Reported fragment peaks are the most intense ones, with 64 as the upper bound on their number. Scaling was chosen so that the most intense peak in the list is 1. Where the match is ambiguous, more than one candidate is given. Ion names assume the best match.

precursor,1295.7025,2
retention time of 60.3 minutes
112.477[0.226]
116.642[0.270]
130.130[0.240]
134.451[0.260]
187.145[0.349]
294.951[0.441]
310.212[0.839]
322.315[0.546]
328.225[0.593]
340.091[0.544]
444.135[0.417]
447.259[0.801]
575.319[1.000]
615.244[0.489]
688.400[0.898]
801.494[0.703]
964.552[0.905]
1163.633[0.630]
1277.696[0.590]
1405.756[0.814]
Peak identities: 447.26 = y4; 575.32 = y5 +Q; 688.40 = y6 +L; 801.49 = y7 +L; 964.55 = y8 +Y; 1277.70 = y11 +NAQ; 1405.76 = y12 +Q; 328.23 = b3 +IIT; 310.21 = b3-H2O
Proposed peptide: IITITGTQDQIQNAQYLLQNSVK with an M+1 precursor (confidence 90%)
Modifications: none
Molecular formula: C113H189N31O38
Theoretical neutral mass: 2588.3810 Da
Cleavages seen: 8 of 22
Measured neutral mass: 2589.390 Da (M+1 peak)
Order taken from the database: I1-T3, I4-I11, N13-Q15, N20-K23

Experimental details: The specimen is from Homo sapiens. Proteolysis: trypsin. The experiment used HCD for fragmentation.